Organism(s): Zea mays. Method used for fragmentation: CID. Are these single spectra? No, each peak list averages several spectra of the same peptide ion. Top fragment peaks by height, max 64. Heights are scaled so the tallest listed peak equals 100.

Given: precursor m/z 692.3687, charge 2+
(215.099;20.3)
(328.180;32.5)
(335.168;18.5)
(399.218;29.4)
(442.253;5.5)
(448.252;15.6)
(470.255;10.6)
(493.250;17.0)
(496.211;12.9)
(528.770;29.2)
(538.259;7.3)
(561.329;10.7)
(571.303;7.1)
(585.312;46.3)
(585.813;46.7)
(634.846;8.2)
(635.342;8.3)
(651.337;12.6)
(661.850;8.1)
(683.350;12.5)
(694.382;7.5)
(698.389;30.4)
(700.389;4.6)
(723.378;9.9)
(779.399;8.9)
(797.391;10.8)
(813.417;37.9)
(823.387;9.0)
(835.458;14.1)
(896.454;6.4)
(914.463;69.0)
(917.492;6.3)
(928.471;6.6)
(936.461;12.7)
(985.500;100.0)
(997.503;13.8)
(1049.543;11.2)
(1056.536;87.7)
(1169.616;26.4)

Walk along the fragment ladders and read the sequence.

Precursor neutral mass is 1382.723 Da (m/z 692.3687, charge state 2+).

y-ion ladder, read starting at the C-terminus, from H2O plus a proton (19.018):
y? 335.168: +316.150 = a gap that this step does not resolve
y? 448.252: +113.084 = L/I
y? 561.329: +113.077 = L/I
y? 698.389: +137.060 = H
y? 813.417: +115.028 = D
y? 914.463: +101.046 = T
y? 985.500: +71.037 = A
y? 1056.536: +71.036 = A
y? 1169.616: +113.080 = L/I
Last y ion to whole peptide (MH+): 214.11 = a mass that would fit D + V, or L/I + T

b ions read from the N-terminal end; the starting point is a proton (1.007):
b2 215.099: +214.092 = a mass that would fit D + V
b3 328.180: +113.081 = L/I
b4 399.218: +71.038 = A
b5 470.255: +71.037 = A
b6 571.303: +101.048 = T
b8 823.387: +252.084 = a mass that would fit D + H
b9 936.461: +113.074 = L/I
b10 1049.543: +113.082 = L/I
The last b ion falls 316.18 short of MH+ minus water, which corresponds to a gap that this step does not resolve

Combined: [214.092 Da]LAATDHLL[316.150 Da]. These steps give only the mass of each gap. I and L are not distinguished.

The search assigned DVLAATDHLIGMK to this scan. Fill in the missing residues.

214.092: DV, 214.095 by calculation
316.150: GMK, 316.157 by calculation
The peptide's calculated mass is 1382.723 Da.

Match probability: 99%
What each peak is: b2 = 215.099 | b3 = 328.180 | y3 = 335.168 | b4 = 399.218 | a5 = 442.253 | y4 = 448.252 | b5 = 470.255 | y9 2+ = 493.250 | y10 2+ = 528.770 | y5 = 561.329 | b6 = 571.303 | y11 2+ = 585.312 | y11 2+ 13C = 585.813 | y12 2+ = 634.846 | y12 2+ 13C = 635.342 | p-H2O 2+ = 683.350 | y6 = 698.389 | y7 = 813.417 | b8 = 823.387 | y8-H2O = 896.454 | y8 = 914.463 | b9 = 936.461 | y9 = 985.500 | b10 = 1049.543 | y10 = 1056.536 | y11 = 1169.616